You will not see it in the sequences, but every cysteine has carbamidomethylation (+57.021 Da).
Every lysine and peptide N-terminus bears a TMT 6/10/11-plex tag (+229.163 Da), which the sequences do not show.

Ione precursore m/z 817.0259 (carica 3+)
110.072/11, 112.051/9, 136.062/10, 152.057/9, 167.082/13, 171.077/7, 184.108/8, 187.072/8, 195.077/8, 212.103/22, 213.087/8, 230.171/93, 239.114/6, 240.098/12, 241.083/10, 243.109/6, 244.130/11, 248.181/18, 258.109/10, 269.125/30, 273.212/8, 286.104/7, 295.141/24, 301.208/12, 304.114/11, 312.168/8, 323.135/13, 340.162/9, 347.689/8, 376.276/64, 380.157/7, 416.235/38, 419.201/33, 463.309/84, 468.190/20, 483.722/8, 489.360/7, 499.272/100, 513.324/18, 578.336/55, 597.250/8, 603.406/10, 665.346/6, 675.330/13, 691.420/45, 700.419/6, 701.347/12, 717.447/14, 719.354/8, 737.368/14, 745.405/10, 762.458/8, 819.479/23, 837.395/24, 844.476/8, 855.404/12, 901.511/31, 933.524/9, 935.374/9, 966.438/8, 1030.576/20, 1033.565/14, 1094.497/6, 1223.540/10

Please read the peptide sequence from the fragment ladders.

The precursor m/z of 817.0259 at charge 3+ translates to a neutral mass of 2448.056 Da.

Beginning at water plus a proton (19.018), read the y ions from the C-terminus:
y1 376.276: +357.258 = K(+229.16)
y2 463.309: +87.033 = S
y3 578.336: +115.027 = D
y4 691.420: +113.084 = L/I
y5 762.458: +71.038 = A
y6 819.479: +57.021 = G
y7 933.524: +114.045 = N
y8 1030.576: +97.052 = P
Last y ion to MH+: 1418.49 = a gap (residues unknown)

b series from the N-terminal end, starting value H+ (1.007):
b1 301.208: +300.201 = A with the terminal +229.16
b2 416.235: +115.027 = D
b3 597.250: +181.015 = T(+79.97)

Between the cleavages of b 597.250 and y 1030.576, by the precursor mass: 822.24 = a gap (residues unknown)

That gives ADT[+79.9663][gap 822.24]PNGALDSK; these steps do not settle the rest. I and L are not distinguished.

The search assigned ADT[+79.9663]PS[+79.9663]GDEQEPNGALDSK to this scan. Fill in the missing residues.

Gap 822.24 -> PS[+79.9663]GDEQE (822.243)
Peptide mass: 2448.050 Da (calculated).

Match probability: 99%
Labelled peaks:
  376.276 y1
  463.309 y2
  578.336 y3
  691.420 y4
  762.458 y5
  819.479 y6
  933.524 y7
  1030.576 y8
  301.208 b1
  416.235 b2
  597.250 b3
  499.272 b3-H3PO4
  935.374 b7-H3PO4
  273.212 a1
  184.108 int. PN-CO
  212.103 int. PN
  240.098 int. EQ-H2O
  243.109 int. NGA
  258.109 int. EQ
  269.125 int. PNG
  340.162 int. PNGA
  230.171 intact tag